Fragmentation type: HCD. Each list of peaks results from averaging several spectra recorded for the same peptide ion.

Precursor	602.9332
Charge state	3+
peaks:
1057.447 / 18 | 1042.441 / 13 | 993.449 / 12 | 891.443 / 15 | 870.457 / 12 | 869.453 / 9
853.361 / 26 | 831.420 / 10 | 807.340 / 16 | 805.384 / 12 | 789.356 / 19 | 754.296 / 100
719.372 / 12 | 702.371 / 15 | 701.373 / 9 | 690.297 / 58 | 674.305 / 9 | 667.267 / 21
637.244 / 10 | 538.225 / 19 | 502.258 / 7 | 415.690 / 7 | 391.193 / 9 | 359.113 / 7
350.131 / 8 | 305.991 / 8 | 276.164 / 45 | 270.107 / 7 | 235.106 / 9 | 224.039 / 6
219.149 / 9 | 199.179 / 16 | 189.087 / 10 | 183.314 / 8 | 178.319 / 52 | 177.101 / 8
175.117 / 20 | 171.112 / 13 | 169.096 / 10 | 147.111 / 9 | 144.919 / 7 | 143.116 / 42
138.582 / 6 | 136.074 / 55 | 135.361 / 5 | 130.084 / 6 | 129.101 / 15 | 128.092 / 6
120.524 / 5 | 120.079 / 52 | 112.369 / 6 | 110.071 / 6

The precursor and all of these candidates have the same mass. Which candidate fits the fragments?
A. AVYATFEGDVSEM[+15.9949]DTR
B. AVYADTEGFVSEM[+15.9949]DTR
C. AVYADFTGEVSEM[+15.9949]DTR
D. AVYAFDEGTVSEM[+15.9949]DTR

Candidate B, AVYADTEGFVSEM[+15.9949]DTR. b and y ions matched: 9 for A, 11 for B, 9 for C and 9 for D.

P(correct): 0.99
Peak annotations:
- 120.08: imm(F)
- 136.07: imm(Y)
- 138.58: y2^2+
- 143.12: a2
- 171.11: b2
- 175.12: y1
- 235.11: int. YA
- 276.16: y2
- 350.13: int. YAD
- 391.19: y3
- 538.23: y4
- 667.27: y5
- 690.30: y6-64
- 754.30: y6
- 789.36: y7-64
- 807.34: b8
- 853.36: y7
- 993.45: y9-64
- 1057.45: y9